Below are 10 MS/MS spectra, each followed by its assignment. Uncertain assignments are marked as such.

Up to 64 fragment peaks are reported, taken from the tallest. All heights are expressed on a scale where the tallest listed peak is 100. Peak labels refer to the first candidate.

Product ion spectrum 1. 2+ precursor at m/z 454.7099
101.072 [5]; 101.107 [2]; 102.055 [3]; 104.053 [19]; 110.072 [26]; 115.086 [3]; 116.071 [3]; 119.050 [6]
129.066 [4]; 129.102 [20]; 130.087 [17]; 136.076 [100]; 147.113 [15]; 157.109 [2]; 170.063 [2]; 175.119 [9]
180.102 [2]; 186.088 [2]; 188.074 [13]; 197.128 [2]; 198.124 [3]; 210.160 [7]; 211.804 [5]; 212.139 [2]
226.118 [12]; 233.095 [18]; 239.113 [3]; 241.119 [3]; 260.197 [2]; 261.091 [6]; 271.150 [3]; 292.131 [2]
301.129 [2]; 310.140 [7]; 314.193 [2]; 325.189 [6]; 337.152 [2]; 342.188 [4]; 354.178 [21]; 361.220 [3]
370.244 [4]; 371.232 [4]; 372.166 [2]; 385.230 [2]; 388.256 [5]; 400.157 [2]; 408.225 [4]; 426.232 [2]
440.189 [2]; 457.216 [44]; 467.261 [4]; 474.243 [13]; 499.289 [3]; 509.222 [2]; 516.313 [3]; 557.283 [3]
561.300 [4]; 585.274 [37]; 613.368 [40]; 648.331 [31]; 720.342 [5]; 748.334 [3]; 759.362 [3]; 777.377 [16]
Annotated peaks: no ion series assigned
Candidates: no confident match
Measured neutral mass: 907.405 Da

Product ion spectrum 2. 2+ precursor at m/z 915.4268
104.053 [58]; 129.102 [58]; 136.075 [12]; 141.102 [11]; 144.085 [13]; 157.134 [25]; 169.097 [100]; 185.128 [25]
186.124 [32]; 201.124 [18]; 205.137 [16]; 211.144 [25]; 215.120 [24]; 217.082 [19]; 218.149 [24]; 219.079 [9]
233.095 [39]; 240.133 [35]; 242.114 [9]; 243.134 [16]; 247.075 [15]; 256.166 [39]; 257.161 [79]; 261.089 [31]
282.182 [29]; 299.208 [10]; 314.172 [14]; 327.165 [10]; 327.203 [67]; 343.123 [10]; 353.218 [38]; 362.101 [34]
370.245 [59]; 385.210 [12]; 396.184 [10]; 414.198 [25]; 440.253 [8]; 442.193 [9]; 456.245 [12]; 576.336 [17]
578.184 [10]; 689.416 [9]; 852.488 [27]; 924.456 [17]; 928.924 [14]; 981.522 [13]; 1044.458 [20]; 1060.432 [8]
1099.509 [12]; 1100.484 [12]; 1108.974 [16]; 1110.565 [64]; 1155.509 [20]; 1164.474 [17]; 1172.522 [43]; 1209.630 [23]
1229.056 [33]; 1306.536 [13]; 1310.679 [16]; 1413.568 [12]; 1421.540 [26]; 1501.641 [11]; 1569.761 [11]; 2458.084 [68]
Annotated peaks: 104.053 -> immonium M; 169.097 -> b2-NH3; 186.124 -> b2; 243.134 -> y2-H2O; 282.182 -> b3-NH3; 299.208 -> b3; 1099.509 -> y9
Candidates: {"KGLDSETMFTHHANLE": "50%"}
Measured neutral mass: 1828.839 Da

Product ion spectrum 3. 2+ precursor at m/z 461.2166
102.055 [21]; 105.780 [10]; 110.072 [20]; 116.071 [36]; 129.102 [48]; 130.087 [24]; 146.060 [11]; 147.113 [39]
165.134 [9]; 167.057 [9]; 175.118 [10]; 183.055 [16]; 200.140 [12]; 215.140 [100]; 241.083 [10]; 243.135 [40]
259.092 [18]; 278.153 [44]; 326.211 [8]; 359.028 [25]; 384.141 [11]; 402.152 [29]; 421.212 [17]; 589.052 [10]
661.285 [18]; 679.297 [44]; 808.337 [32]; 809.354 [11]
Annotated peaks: no ion series assigned
Candidates: unassigned
Measured neutral mass: 920.419 Da

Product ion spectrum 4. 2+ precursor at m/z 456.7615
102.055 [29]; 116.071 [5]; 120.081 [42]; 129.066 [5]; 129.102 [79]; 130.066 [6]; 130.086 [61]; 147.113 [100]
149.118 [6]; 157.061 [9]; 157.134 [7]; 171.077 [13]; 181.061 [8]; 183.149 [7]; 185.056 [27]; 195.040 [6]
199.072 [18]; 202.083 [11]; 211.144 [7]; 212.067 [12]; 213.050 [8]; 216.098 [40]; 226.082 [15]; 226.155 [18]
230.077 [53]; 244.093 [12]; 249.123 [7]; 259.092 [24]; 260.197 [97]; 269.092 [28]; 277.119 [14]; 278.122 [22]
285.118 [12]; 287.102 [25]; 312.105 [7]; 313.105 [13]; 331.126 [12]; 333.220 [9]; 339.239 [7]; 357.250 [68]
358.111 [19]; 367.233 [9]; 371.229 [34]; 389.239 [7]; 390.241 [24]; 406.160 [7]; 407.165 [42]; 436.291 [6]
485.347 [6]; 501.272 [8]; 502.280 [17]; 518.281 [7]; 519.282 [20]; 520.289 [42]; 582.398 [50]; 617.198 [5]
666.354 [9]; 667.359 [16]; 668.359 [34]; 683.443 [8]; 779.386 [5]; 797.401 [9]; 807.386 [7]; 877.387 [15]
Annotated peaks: no ion series assigned
Candidates: no confident match
Measured neutral mass: 911.508 Da

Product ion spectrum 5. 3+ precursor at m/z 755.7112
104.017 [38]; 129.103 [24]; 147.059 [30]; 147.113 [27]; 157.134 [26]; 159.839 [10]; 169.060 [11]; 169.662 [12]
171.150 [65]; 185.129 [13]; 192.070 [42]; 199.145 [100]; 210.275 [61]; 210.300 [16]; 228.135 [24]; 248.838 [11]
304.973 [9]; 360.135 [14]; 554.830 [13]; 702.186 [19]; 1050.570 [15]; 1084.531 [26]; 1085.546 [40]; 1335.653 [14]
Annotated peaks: no ion series assigned
Candidates: not identified
Measured neutral mass: 2264.112 Da

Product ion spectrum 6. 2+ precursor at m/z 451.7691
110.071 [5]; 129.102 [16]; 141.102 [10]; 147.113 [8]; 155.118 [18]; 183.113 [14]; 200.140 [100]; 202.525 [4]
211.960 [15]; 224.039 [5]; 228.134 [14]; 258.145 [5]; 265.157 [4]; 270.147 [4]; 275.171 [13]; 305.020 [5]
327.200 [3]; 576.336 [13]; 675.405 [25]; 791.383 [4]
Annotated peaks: 129.102 -> y1-H2O; 147.113 -> y1; 200.140 -> a2; 228.134 -> b2; 258.145 -> y2-NH3; 275.171 -> y2; 327.200 -> b3; 576.336 -> y5; 675.405 -> y6
Candidates: {"NIVSTIQK": "75%"}
Measured neutral mass: 901.524 Da

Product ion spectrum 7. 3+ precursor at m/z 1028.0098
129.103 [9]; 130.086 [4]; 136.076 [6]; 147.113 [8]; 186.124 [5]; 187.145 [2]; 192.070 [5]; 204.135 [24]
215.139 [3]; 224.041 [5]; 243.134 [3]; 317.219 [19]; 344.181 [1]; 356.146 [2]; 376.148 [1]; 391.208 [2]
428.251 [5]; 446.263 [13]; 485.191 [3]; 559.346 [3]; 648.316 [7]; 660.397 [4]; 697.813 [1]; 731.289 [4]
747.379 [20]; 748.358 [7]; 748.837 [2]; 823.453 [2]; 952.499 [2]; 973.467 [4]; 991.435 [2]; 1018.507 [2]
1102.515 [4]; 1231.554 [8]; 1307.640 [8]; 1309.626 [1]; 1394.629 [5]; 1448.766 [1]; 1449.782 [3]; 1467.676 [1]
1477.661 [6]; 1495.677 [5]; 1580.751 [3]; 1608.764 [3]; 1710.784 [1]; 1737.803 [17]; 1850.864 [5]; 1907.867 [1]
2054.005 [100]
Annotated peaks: no ion series assigned
Candidates: unassigned
Measured neutral mass: 3081.008 Da

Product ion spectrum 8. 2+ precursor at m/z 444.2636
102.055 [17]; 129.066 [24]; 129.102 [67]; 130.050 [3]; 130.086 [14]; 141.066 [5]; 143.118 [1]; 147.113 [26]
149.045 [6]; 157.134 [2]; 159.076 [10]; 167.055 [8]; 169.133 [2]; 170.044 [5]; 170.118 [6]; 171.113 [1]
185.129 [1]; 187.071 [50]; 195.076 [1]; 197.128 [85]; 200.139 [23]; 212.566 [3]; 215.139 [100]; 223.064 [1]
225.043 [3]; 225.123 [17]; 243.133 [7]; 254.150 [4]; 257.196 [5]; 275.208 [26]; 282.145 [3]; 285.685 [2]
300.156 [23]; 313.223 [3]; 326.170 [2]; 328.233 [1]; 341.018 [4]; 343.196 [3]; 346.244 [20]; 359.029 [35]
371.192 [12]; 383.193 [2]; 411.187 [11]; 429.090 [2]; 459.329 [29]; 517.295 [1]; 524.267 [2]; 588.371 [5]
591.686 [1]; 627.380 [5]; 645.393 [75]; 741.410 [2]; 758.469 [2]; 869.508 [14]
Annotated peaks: 102.055 -> a1; 129.102 -> y1-H2O; 130.086 -> y1-NH3; 143.118 -> int IG-CO; 147.113 -> y1; 157.134 -> int LA-CO; 159.076 -> int GE-CO; 171.113 -> int IG; 185.129 -> int LA; 187.071 -> int GE; 200.139 -> int AK; 215.139 -> a2; 225.123 -> b2-H2O; 243.133 -> b2; 257.196 -> y2-H2O; 275.208 -> y2; 282.145 -> b3-H2O; 285.685 -> y5-H2O^2; 300.156 -> b3; 313.223 -> int LAK; 328.233 -> y3-H2O; 346.244 -> y3; 371.192 -> int GELA; 411.187 -> b4-H2O; 459.329 -> y4; 524.267 -> b5-H2O; 588.371 -> y5; 627.380 -> y6-H2O; 645.393 -> y6; 741.410 -> b7
Candidates: {"EIGELAKK": "99%"}
Mods: none; Calculated monoisotopic mass: 886.5124 Da; Protein: Dihydrolipoyllysine-residue succinyltransferase component of 2-oxoglutarate dehydrogenase complex (odhB, P16263); Protein positions: 309-316; Measured neutral mass: 886.513 Da; Order not fixed by the main ion series: E1-I2

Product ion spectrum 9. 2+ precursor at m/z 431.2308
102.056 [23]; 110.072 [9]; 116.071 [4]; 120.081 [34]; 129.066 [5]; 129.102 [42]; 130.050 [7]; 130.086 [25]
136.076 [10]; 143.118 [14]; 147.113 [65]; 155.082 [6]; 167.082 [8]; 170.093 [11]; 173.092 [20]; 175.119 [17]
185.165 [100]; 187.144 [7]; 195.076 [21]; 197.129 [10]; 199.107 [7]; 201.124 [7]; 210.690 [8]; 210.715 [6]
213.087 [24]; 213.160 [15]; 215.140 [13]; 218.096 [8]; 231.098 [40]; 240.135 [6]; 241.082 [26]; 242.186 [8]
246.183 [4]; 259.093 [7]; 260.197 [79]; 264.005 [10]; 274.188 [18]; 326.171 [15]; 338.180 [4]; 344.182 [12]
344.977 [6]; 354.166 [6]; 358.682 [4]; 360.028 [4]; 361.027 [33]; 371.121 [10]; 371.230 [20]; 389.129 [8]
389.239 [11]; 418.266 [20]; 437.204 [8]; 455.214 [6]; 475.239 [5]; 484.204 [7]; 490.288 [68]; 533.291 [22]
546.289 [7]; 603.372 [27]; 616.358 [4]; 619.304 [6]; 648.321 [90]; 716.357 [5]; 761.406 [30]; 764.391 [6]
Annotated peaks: 102.056 -> a1; 129.102 -> y1-H2O; 130.086 -> y1-NH3; 147.113 -> y1; 231.098 -> a2; 241.082 -> b2-H2O; 242.186 -> y2-H2O; 259.093 -> b2; 260.197 -> y2; 344.182 -> a3; 354.166 -> b3-H2O; 371.230 -> y3-H2O; 389.239 -> y3; 455.214 -> b4-H2O; 490.288 -> y4; 603.372 -> y5
Candidates: {"EELTEIK": "95%"}
Mods: none; Calculated monoisotopic mass: 860.4491 Da; Protein: DNA gyrase subunit A (gyrA, P05653); Protein positions: 470-476; Measured neutral mass: 860.447 Da; Order not fixed by the main ion series: none

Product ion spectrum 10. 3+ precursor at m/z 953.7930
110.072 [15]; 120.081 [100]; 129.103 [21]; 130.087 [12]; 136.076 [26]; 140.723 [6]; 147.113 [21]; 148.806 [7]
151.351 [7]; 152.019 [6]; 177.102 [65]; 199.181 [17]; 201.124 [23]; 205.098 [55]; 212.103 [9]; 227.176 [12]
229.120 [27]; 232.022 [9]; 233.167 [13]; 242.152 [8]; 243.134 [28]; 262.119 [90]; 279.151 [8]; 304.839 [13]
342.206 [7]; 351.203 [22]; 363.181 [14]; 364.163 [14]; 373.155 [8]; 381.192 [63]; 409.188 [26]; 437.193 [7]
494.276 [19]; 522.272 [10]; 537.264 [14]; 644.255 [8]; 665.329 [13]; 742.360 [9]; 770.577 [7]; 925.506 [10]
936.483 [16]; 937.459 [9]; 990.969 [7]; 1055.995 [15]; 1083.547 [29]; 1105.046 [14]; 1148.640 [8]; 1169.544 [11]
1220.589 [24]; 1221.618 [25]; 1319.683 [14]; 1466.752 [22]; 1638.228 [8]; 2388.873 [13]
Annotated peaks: 110.072 -> immonium H; 120.081 -> immonium F; 129.103 -> y1-H2O; 130.087 -> y1-NH3; 147.113 -> y1; 177.102 -> a2; 201.124 -> int EV-CO; 205.098 -> b2; 229.120 -> int EV; 242.152 -> int IQ; 243.134 -> int IE; 262.119 -> b3; 342.206 -> int IEV; 351.203 -> y3; 381.192 -> y7-NH3^2; 409.188 -> b4; 494.276 -> a5; 522.272 -> b5; 537.264 -> y5; 665.329 -> y6; 936.483 -> y9; 990.969 -> y18^2; 1083.547 -> y10; 1105.046 -> y20^2; 1169.544 -> y21^2; 1220.589 -> y11; 1319.683 -> y12; 1466.752 -> y13
Candidates: {"GFGFIEVEGQDDVFVHFSAIQGEGFK": "99%"}
Mods: none; Calculated monoisotopic mass: 2858.3552 Da; Protein: Cold shock protein CspB (cspB, P32081); Protein positions: 14-39; Measured neutral mass: 2858.357 Da; Order not fixed by the main ion series: G1-F2, V7-E8, G9-V13, S18-I20, G22-E23, G24-F25

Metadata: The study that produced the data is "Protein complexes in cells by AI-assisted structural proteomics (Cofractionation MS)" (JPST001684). Species of origin: Bacillus subtilis subsp. subtilis str. 168. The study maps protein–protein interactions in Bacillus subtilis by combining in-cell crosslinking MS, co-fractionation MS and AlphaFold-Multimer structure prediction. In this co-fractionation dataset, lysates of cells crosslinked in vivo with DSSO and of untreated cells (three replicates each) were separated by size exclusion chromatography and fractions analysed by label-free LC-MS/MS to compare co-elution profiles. Protease used: trypsin. The instrument was Q Exactive.